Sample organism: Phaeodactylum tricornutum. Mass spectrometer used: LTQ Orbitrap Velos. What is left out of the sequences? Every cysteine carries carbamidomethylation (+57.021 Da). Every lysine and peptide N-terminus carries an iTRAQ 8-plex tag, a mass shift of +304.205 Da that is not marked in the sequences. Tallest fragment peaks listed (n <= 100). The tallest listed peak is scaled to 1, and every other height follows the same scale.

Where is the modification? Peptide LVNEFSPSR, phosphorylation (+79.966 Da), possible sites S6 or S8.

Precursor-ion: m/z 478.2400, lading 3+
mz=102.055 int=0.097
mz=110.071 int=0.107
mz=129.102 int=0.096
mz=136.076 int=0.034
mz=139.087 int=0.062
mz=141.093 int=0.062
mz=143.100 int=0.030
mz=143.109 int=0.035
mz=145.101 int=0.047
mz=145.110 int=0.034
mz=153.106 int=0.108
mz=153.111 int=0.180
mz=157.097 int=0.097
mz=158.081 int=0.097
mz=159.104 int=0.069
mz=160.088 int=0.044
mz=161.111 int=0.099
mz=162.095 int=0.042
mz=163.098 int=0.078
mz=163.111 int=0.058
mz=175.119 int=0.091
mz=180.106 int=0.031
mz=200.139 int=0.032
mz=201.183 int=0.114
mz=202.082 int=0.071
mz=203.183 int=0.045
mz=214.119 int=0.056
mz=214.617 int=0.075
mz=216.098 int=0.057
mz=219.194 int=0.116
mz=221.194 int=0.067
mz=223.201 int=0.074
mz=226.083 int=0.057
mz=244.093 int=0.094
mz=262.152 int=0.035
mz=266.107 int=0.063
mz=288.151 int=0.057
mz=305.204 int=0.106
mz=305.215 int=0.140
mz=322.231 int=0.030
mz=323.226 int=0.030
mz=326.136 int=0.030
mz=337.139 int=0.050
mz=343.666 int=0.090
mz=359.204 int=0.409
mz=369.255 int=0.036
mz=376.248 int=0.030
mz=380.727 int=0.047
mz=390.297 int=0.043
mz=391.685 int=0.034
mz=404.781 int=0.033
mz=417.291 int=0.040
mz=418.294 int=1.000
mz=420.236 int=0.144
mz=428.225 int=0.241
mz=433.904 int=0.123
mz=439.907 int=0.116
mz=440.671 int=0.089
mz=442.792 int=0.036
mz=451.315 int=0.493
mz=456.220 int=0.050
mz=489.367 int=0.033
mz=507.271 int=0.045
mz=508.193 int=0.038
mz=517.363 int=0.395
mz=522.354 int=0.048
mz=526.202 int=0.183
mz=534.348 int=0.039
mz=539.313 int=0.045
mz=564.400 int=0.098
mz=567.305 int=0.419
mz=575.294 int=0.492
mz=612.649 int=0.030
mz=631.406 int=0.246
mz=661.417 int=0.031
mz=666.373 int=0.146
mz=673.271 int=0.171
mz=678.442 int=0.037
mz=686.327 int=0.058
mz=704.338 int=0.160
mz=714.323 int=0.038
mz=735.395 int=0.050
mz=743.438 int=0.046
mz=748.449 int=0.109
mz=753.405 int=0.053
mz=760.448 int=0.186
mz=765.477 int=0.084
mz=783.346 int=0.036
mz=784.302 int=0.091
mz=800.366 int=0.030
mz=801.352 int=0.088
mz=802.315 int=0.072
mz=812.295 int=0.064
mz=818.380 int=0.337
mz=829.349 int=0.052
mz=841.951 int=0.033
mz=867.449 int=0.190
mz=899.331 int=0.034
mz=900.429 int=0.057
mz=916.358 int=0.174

A modification at S6 accounts for y3(2+) at 180.106, y2 at 262.152 and y3 at 359.204, whereas one at S8 does not. Assigned site S6: LVNEFS[+79.9663]PSR.

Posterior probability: 0.99
Peak identities:
E immonium 102.055
y1 175.119
y3(2+) 180.106
internal VN 214.119
y4-H3PO4(2+) 214.617
internal NE-CO 216.098
internal NE-H2O 226.083
internal NE 244.093
y2 262.152
y5-H3PO4(2+) 288.151
cleaved tag 305.215
y5(2+) 337.139
y3 359.204
b1 418.294
y4-H3PO4 428.225
a2 489.367
y4-H2O 508.193
b2 517.363
y4 526.202
y5-H3PO4 575.294
b3 631.406
y5 673.271
y6-H3PO4 704.338
b4 760.448
y6-H2O 784.302
y6 802.315
y7-H3PO4 818.380
y7-NH3 899.331
y7 916.358